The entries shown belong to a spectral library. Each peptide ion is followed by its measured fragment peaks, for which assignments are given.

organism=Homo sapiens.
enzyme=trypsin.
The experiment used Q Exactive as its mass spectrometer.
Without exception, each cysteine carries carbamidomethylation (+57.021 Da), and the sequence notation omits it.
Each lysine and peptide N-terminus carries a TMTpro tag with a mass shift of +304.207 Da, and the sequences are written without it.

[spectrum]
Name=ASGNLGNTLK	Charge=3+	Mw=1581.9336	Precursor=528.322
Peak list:
pico m/z 295.219, int. 14
pico m/z 323.224, int. 6
pico m/z 347.222, int. 5
pico m/z 376.250, int. 11 = b1
pico m/z 396.338, int. 5
pico m/z 419.203, int. 14
pico m/z 451.315, int. 100 = y1
pico m/z 459.370, int. 41
pico m/z 504.334, int. 5
pico m/z 510.272, int. 3
pico m/z 520.306, int. 10 = b3
pico m/z 530.405, int. 5
pico m/z 556.423, int. 10
pico m/z 564.404, int. 48 = y2
pico m/z 572.452, int. 5
pico m/z 634.347, int. 90 = b4
pico m/z 665.451, int. 8 = y3
pico m/z 687.463, int. 5
pico m/z 747.430, int. 21 = b5
pico m/z 776.355, int. 19
pico m/z 802.335, int. 18
pico m/z 804.452, int. 35 = b6
pico m/z 819.362, int. 69
pico m/z 918.495, int. 15 = b7
Confidence: probable

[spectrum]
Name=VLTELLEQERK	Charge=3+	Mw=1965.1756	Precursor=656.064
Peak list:
pico m/z 305.212, int. 27 = whole tag
pico m/z 323.225, int. 10
pico m/z 376.284, int. 10 = a1
pico m/z 388.288, int. 13
pico m/z 418.300, int. 8
pico m/z 451.318, int. 47 = y1
pico m/z 459.371, int. 13
pico m/z 479.115, int. 4
pico m/z 517.365, int. 13 = b2
pico m/z 546.401, int. 9
pico m/z 550.388, int. 5
pico m/z 590.393, int. 7 = y2-NH3
pico m/z 607.420, int. 6 = y2
pico m/z 618.416, int. 7 = b3
pico m/z 621.424, int. 14
pico m/z 719.437, int. 9 = y3-NH3
pico m/z 747.455, int. 35 = b4
pico m/z 767.432, int. 11
pico m/z 827.442, int. 8
pico m/z 847.490, int. 8 = y4-NH3
pico m/z 860.537, int. 40 = b5
pico m/z 903.525, int. 65
pico m/z 905.532, int. 70
pico m/z 960.749, int. 10
pico m/z 1102.661, int. 18 = b7
pico m/z 1219.725, int. 27 = y7
pico m/z 1644.903, int. 100
pico m/z 1655.940, int. 86
Confidence: confident